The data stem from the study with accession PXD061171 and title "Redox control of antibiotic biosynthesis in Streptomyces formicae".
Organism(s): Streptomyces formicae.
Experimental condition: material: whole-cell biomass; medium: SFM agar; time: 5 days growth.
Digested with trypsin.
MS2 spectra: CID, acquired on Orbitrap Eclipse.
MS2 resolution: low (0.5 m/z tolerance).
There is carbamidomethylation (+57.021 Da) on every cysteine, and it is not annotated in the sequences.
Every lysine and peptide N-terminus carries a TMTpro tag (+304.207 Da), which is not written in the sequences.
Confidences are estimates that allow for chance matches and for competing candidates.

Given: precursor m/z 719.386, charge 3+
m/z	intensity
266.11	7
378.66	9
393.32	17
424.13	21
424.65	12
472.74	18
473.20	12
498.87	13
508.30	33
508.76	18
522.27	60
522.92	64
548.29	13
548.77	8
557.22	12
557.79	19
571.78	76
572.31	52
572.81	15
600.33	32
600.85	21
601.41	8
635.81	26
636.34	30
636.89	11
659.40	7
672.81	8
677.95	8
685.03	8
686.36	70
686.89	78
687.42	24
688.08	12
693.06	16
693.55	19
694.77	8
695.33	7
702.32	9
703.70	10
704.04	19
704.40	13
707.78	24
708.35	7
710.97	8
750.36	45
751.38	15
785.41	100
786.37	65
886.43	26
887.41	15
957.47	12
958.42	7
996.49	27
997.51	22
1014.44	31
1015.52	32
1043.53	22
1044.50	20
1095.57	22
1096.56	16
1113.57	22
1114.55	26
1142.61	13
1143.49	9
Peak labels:
* 785.41 = y8
* 393.32 = y8++
* 886.43 = y9 +T
* 957.47 = y10 +A
* 1014.44 = y11 +G
* 1113.57 = y12 +V
* 557.79 = y12++
* 704.04 = y15++ +PPV
* 750.36 = b4
* 1043.53 = b7 +PPV
* 522.27 = b7++
* 1142.61 = b8 +V
* 571.78 = b8++
* 600.33 = b9++ +G
* 636.34 = b10++ +A
* 686.36 = b11++ +T
* 996.49 = y11-H2O
* 498.87 = y11-H2O++
* 1095.57 = y12-H2O
* 548.29 = y12-H2O++
* 572.31 = b3-H2O
* 1015.52 = a7
* 1114.55 = a8
* 751.38 = b4 isotope
* 786.37 = y8 isotope
* 887.41 = y9 isotope
* 958.42 = y10 isotope
* 997.51 = y11-H2O isotope
* 1096.56 = y12-H2O isotope
* 1143.49 = b8 isotope
Top candidate: GIDCPPVVGATPSVQAGAR (prob. 0.90)
Chemical formula: C86[13C]7H155N25[15N]2O29S
Intensity explained: 62%
Protein: Catalyzes the cleavage of p-aminobenzoyl-glutamate to p-aminobenzoate and glutamate, subunit A (KY5_0868, A0A291Q315)
Protein positions: 298-316
Species: Streptomyces formicae
Termini: one end was not made by the enzyme
Residues the ladder does not order: G1-C4, P5-V7, P12-R19